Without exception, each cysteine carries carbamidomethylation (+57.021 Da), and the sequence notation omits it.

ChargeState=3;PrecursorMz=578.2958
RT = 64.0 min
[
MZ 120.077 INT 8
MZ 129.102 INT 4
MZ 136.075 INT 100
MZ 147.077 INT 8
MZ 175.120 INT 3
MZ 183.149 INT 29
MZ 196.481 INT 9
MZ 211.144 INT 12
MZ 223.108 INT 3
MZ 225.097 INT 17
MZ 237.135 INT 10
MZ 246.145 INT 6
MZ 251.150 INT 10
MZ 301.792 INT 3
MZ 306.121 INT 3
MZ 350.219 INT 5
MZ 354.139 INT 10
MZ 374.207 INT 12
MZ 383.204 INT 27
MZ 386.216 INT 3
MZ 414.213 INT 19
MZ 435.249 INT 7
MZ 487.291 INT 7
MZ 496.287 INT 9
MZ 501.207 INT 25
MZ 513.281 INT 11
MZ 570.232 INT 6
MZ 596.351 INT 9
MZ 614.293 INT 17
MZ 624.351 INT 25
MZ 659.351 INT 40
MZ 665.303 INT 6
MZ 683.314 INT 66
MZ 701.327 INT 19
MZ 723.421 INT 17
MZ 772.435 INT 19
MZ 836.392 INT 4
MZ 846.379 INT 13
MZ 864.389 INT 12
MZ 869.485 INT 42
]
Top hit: HSEFISYPIYLHVQ - 0.99
Mods: none
Formula: C83H117N19O22
Precursor error: +2.0 ppm
Protein's organism: Sordaria macrospora
Cleavage: one end was not made by the enzyme
Assignments: 136.075 imm. Y; 147.077 y1; 183.149 PI-CO internal; 211.144 PI internal; 225.097 b2; 237.135 HV internal; 246.145 y2; 251.150 LH internal; 350.219 LHV internal; 354.139 b3; 374.207 YPI internal; 383.204 y3; 414.213 YLH internal; 435.249 y7 2+; 487.291 PIYL internal; 496.287 y4; 501.207 b4; 513.281 YLHV internal; 614.293 b5; 624.351 PIYLH internal; 659.351 y5; 683.314 b6-H2O; 701.327 b6; 723.421 PIYLHV internal; 772.435 y6; 836.392 a7; 846.379 b7-H2O; 864.389 b7; 869.485 y7

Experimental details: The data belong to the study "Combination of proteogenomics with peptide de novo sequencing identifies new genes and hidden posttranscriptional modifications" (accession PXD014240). The sample analysed here came from Sordaria macrospora. Recorded for this sample: strain: R19027 (wild type); genotype: wild type; genome: PRJNA391581; material: mycelium; time: 7 days; medium: BMM liquid medium; method: trypsin digestion, pH 8. Cleaved with trypsin.